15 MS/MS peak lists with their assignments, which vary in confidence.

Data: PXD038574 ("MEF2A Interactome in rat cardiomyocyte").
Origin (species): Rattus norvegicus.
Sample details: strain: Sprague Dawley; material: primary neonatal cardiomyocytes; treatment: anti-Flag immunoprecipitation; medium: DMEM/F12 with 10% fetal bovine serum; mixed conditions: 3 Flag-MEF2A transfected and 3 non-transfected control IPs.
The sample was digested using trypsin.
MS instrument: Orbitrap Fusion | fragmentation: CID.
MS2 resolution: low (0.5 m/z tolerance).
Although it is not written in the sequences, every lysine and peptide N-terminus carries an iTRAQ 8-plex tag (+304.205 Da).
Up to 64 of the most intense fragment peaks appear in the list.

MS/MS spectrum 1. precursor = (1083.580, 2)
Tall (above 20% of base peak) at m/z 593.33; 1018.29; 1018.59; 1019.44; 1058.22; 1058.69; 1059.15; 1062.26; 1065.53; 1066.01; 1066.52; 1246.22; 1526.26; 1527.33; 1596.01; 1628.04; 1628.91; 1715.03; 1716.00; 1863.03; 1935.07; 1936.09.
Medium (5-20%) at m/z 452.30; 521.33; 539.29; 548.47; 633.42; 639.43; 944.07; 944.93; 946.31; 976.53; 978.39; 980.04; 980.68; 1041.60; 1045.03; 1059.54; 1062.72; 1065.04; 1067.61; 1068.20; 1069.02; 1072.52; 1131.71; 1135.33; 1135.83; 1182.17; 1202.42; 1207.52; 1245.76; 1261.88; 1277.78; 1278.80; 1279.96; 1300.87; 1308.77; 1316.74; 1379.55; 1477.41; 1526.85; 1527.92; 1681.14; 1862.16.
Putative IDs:
1. FSPLTANLMNLLAEN(deam)GR 0.70
Matched peaks:
b1 452.30
b2-18 521.33
b2 539.29
y9 1018.29
y10 1131.71
y11 1245.76
b9-18 1261.88
b9 1279.96
y12 1316.74
y15 1628.04
y15 13C 1628.91
y16 1715.03
y16 13C 1716.00
b15 1935.07
b15 13C 1936.09

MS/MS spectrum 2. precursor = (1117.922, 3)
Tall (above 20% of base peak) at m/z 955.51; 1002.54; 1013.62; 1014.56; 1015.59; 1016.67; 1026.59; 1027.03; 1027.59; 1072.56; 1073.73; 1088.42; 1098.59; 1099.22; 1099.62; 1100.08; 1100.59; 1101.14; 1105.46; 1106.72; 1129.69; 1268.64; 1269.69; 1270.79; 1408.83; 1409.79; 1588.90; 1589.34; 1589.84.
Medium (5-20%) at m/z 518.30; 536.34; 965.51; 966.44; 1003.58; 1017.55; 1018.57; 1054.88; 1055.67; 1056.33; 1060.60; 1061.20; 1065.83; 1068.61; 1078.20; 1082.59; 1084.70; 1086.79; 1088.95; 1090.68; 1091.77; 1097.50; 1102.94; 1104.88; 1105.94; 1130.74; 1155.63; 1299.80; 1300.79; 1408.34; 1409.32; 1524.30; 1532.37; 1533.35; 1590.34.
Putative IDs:
1. AFADAM(ox)EVIPSTLAENAGLNPISTVTELR with an M+1 precursor 0.85
Matched peaks:
y4 518.30
b17^2 1026.59
b7 1056.33
y21^2 1098.59
y10 1129.69
y10 13C 1130.74
b8 1155.63
b9 1268.64
b9 13C 1269.69
y12 1299.80
y12 13C 1300.79
b25-18^2 1408.34
b27^2 1532.37
b28^2 1588.90

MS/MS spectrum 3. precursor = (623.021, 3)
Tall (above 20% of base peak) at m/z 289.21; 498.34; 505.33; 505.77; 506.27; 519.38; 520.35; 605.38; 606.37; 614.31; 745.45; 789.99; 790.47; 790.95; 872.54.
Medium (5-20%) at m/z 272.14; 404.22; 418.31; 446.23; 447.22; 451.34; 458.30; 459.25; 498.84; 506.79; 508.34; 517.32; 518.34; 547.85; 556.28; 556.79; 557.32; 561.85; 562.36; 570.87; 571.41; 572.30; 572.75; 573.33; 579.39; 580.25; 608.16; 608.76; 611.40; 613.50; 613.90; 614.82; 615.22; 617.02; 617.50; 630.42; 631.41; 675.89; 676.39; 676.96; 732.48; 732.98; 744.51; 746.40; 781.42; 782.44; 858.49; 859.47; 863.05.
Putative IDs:
1. LVNLQHLDLLN(deam)NR 0.99
Matched peaks:
y2-17 272.14
y2 289.21
y3 404.22
b1 418.31
y8^2 498.34
b6^2 505.33
y4 517.32
b7^2 561.85
y5 630.42
b3 631.41
y11^2 or b9^2 675.89
b10^2 732.48
b4 744.51
y6 745.45
y6 13C 746.40
b11^2 789.99
y7 858.49
b5 872.54

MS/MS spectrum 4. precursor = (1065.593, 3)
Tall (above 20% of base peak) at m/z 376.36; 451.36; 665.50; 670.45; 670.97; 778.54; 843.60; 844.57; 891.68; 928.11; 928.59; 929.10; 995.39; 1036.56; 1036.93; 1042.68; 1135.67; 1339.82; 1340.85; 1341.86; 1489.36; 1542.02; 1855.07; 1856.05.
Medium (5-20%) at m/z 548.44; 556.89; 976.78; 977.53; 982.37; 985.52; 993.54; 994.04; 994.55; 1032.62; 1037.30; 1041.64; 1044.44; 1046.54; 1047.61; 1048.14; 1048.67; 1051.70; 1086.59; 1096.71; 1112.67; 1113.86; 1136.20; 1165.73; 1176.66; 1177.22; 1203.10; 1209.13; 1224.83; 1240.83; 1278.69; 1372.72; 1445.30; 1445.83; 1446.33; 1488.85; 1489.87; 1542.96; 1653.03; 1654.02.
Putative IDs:
1. APSVALPTAQVPTDPGYFSVLLDVK with an M+1 precursor 0.85
2. APSVALPTAQ(deam)VPTDPGYFSVLLDVK 0.15
The extra dalton could be deamidation or an isotope peak.
Matched peaks for the first candidate:
b1 376.36
y1 451.36
b9^2 556.89
y3 665.50
b11^2 670.45
y4 778.54
b6 843.60
b6 13C 844.57
y5 891.68
y14^2 928.11
b17-18^2 976.78
b17^2 985.52
y16-18^2 1032.62
b8 or y16^2 1041.64
b9 1112.67
b9 13C 1113.86
b21^2 1209.13
y8 1224.83
b10 1240.83
b11 1339.82
b11 13C 1340.85
b24^2 1372.72
y11 1542.02
y11 13C 1542.96
b14 1653.03
b14 13C 1654.02
y14 1855.07
y14 13C 1856.05

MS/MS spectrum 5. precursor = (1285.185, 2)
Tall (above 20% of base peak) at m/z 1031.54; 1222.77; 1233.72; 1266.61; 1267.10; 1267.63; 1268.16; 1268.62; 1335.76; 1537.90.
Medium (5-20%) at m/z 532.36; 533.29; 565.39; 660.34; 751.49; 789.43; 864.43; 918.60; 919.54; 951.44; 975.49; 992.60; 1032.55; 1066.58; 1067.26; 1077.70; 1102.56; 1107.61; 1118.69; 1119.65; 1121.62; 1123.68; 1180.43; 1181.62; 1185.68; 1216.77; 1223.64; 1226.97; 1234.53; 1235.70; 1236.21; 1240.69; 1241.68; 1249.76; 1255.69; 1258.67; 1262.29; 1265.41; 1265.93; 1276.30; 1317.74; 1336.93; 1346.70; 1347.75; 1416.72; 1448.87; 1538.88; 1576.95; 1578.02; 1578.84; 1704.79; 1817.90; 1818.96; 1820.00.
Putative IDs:
1. NLQEEISDLTEQLGEGGK with an M+1 precursor 0.98
Matched peaks:
b2 532.36
y3 565.39
b3 660.34
y5 751.49
b4 789.43
y6 864.43
b5 918.60
b5 13C 919.54
y7 992.60
b6 1031.54
b6 13C 1032.55
b7 1118.69
y8 1121.62
y9 1222.77
y9 13C 1223.64
b8 1233.72
b8 13C 1234.53
y10-18 1317.74
y10 1335.76
y10 13C 1336.93
b9 1346.70
b9 13C 1347.75
y12 1537.90
y12 13C 1538.88
b11 1576.95
b11 13C 1578.02
b12 1704.79
b13 1817.90
b13 13C 1818.96

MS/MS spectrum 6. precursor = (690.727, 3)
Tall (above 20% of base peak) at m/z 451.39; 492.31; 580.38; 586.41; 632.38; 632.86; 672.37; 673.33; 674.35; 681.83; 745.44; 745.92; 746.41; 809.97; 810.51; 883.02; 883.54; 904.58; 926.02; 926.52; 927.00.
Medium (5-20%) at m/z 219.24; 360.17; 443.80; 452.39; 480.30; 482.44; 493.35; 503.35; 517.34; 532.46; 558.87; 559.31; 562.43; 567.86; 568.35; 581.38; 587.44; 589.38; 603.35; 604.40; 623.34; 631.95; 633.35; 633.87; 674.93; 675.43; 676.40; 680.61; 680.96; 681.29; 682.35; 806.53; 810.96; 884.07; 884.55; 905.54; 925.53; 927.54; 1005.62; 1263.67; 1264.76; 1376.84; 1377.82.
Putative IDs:
1. NLATTVTEEILEK with an M+1 precursor 0.85
Matched peaks:
b6-18^2 443.80
y1 451.39
y1 13C 452.39
b7^2 503.35
b2 532.46
b8-18^2 558.87
y2-18 562.43
b8^2 567.86
y2 580.38
y2 13C 581.38
b3-17 586.41
b3-17 13C 587.44
b3 603.35
b9-18^2 623.34
b9^2 632.38
b11^2 745.44
y4 806.53
b12^2 809.97
b6 904.58
b6 13C 905.54
b7 1005.62
b9 1263.67
b10 1376.84
b10 13C 1377.82

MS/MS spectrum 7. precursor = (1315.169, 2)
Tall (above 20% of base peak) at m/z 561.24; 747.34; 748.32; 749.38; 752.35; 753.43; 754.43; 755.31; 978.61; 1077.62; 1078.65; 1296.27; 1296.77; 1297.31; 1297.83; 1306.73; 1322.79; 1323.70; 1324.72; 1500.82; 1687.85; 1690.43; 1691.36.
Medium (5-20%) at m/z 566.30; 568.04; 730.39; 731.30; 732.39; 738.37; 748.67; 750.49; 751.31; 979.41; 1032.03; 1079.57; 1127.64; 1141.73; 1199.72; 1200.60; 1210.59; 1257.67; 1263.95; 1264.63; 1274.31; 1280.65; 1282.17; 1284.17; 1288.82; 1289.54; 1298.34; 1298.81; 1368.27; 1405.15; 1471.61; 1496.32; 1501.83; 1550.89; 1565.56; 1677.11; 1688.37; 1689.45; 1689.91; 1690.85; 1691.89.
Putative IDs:
1. VEESTQVGGDPFPAVFGDFLGR with an M+1 precursor 0.65
Matched peaks:
y14^2 748.32
b6 978.61
b7 1077.62
y10 1078.65
y10 13C 1079.57
b10 1306.73
y12 1322.79
y12 13C 1323.70
b12 1550.89

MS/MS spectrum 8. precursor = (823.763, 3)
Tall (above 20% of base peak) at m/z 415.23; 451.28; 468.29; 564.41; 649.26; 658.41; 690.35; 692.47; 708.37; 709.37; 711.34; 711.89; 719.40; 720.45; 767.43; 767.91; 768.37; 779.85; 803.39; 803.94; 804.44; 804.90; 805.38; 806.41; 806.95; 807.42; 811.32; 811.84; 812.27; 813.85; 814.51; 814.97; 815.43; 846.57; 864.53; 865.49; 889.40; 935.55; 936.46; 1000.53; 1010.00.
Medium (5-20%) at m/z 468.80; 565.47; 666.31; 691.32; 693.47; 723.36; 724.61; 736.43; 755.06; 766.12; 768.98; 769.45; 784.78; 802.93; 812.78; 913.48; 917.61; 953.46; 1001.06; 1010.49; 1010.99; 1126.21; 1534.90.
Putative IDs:
1. MFAIYDGFDGLAN(deam)GQIK 0.80
Matched peaks:
y1 451.28
y6^2 468.29
y2 564.41
y2 13C 565.47
y3 692.47
b10^2 711.34
b4 767.43
b11^2 768.37
b12^2 803.39
y5-18 846.57
y5 864.53
y5 13C 865.49
b14^2 889.40
y6-18 917.61
y6 935.55
y6 13C 936.46
b15^2 953.46
b16-18^2 1001.06
b16^2 1010.00
b11 1534.90

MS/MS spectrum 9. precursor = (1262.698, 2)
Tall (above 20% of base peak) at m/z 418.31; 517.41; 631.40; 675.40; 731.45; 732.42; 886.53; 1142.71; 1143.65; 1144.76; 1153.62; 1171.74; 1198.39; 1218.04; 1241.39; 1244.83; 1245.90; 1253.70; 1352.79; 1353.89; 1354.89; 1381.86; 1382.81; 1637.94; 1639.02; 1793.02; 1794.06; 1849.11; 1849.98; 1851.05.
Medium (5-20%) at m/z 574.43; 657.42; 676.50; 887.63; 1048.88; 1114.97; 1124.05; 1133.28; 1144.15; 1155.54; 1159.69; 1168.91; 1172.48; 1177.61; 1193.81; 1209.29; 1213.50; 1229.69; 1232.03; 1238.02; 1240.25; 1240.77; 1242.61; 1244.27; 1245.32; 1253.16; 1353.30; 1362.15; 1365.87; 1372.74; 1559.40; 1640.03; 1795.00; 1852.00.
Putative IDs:
1. LVGTPNPSTPLPNTVPQFIAR with an M+1 precursor 0.30
2. LVGTPN(deam)PSTPLPNTVPQFIAR 0.20
3. LVGTPNPSTPLPN(deam)TVPQFIAR 0.15
4. LVGTPNPSTPLPNTVPQ(deam)FIAR 0.10
Matched peaks for the first candidate:
b1 418.31
b2 517.41
b3 574.43
b4-18 657.42
b4 675.40
b4 13C 676.50
y6 731.45
y6 13C 732.42
b6 886.53
b6 13C 887.63
y10 1142.71
y10 13C 1143.65
b9-18 1153.62
b9 1171.74
a10 1240.77
precursor-18^2 1253.16
y12 1352.79
b11 1381.86
b11 13C 1382.81
y15 1637.94
y15 13C 1639.02
b15 1793.02
b15 13C 1794.06
y17 1849.11
y17 13C 1849.98

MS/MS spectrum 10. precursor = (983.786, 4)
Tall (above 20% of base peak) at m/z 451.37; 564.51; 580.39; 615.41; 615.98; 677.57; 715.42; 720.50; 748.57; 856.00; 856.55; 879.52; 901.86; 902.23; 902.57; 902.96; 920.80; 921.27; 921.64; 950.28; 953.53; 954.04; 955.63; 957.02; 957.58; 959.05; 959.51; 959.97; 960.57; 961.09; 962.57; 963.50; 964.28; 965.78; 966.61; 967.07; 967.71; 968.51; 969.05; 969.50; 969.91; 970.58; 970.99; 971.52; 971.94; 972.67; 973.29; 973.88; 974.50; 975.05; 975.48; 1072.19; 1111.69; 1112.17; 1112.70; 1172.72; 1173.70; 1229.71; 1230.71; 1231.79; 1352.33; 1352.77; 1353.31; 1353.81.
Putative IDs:
1. LGGGMPGLGQGPPTDAPAVDTAEQVYISSLALLK 0.90
Matched peaks:
y1 451.37
y2 564.51
y3 677.57
b5 720.50
y4 748.57
b16^2 856.00
b7-18 856.55
y14^2 920.80
y18^2 1111.69
b10 1172.72
b10 13C 1173.70
b11 1229.71
b11 13C 1230.71
y23^2 1352.33

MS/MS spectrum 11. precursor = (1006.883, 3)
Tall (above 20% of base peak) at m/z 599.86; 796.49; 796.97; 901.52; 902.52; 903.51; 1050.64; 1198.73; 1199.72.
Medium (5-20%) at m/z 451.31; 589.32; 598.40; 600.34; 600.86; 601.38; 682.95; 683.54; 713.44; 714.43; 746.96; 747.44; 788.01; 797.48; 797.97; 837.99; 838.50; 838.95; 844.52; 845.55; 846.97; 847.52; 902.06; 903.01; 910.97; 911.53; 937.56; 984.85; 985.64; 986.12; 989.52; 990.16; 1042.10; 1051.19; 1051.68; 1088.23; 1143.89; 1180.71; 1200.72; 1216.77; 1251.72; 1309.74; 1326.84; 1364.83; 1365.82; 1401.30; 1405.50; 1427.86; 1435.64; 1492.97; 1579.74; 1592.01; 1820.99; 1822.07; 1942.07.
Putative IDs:
1. LLDFGSLSNLQVTQPTVGMN(deam)FK 0.99
Matched peaks:
y1 451.31
y2 598.40
y8^2 599.86
b10^2 682.95
y3 713.44
b11^2 746.96
b12^2 796.49
b13-18^2 837.99
y4 844.52
b13^2 846.97
y5 901.52
b14-18^2 902.06
b14^2 910.97
b6 937.56
b7 1050.64
b18^2 1088.23
y8-18 1180.71
y8 1198.73
y8 13C 1199.72
b9 1251.72
y9-17 1309.74
y9 1326.84
b10 1364.83
b10 13C 1365.82
y10 1427.86
b11 1492.97
b12 1592.01
b14 1820.99

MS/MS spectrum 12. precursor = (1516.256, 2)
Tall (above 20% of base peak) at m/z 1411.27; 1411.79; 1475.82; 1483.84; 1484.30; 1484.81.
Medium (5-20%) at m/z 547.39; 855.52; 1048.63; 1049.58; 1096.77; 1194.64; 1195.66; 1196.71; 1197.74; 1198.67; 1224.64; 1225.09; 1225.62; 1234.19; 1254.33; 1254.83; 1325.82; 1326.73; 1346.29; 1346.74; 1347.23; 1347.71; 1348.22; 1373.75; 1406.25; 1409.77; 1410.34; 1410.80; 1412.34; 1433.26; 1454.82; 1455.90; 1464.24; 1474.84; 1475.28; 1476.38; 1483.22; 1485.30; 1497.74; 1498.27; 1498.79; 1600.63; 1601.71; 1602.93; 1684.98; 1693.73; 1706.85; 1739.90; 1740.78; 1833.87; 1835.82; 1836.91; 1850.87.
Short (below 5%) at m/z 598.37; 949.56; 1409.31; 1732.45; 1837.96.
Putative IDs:
1. LEGGSSNVFSM(ox)FEQTQIQEFK with an M+1 precursor 0.80
Matched peaks:
b2 547.39
y2 598.37
y4 855.52
b7 949.56
b8 1048.63
b8 13C 1049.58
y6 1096.77
b9 1195.66
b9 13C 1196.71
y7 1197.74
y7 13C 1198.67
y8 1325.82
y8 13C 1326.73
b11-18 1411.79
y9 1454.82
y9 13C 1455.90
b14 1833.87
y12 1835.82
y12 13C 1836.91

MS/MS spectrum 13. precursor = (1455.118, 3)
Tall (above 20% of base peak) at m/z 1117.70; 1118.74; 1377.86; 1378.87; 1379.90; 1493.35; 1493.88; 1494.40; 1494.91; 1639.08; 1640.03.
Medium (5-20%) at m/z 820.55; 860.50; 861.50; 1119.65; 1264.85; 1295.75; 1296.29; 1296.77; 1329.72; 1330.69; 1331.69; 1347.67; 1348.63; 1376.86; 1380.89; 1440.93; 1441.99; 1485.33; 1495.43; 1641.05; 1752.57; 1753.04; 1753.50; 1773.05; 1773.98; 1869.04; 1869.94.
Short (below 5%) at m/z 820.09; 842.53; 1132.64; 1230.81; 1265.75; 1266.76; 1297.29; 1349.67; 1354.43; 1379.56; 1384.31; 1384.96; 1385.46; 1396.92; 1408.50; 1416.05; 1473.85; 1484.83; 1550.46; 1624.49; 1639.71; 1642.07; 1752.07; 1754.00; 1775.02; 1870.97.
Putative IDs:
1. ASPATQPPPLLPPSN(deam)PGPDATVVGSAPTPLLPPSATAAAK 0.50
2. ASPATQPPPLLPPSNPGPDATVVGSAPTPLLPPSATAAAK with an M+1 precursor 0.10
The extra dalton could be deamidation or an isotope peak.
Matched peaks for the first candidate:
y14^2 820.09
b6-18 842.53
b6 860.50
b6 13C 861.50
y9 1117.70
y9 13C 1118.74
y10 1230.81
b10 1264.85
b10 13C 1265.75
y25^2 1295.75
b11 1377.86
b11 13C 1378.87
y27^2 1396.92
y12 1440.93
y12 13C 1441.99
y29^2 1493.88
y30^2 1550.46
y14 1639.08
y34^2 1752.57

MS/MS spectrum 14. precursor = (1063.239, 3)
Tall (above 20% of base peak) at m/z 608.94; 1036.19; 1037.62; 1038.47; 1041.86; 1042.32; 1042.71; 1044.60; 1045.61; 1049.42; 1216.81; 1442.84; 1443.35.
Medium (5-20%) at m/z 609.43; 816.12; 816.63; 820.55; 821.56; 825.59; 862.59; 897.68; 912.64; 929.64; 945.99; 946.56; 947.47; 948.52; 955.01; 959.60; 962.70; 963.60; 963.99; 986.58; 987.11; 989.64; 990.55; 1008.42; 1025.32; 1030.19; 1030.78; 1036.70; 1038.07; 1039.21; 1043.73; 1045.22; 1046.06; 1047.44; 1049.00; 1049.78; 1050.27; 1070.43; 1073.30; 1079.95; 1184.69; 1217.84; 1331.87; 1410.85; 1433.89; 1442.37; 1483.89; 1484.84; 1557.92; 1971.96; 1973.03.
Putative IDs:
1. SVSELPIM(ox)HQDWLN(deam)GKEFK 0.60
Matched peaks:
y5^2 608.94
y8^2 816.12
b5 820.55
b5 13C 821.56
b14^2 986.58
b7 1030.78
y12^2 1079.95
y14^2 1184.69
y5 1216.81
y5 13C 1217.84
y6 1331.87
b10 1442.84
b11 1557.92
b14 1971.96
b14 13C 1973.03

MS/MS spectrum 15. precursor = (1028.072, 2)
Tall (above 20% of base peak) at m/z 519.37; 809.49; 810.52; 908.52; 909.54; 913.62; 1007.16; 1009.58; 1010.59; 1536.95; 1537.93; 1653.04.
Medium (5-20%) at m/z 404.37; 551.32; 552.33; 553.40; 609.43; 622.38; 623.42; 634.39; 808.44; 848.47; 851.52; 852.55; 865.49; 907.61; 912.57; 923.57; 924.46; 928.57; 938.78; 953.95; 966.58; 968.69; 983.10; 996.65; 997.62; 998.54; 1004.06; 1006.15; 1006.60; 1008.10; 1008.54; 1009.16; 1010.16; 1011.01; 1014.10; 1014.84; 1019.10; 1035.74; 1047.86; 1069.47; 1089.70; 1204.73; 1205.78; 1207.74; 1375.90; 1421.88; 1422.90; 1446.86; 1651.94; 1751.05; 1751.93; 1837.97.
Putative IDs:
1. VN(deam)DTIQIDLETGK 0.98
Matched peaks:
b1 404.37
b2 519.37
y3 609.43
b3 634.39
b5 848.47
y5 851.52
y5 13C 852.55
y6 966.58
precursor-18^2 1019.10
b7 1089.70
b8 1204.73
b8 13C 1205.78
y8 1207.74
y10 1421.88
y10 13C 1422.90
b10 1446.86
y11 1536.95
y11 13C 1537.93
y12 1651.94
y12 13C 1653.04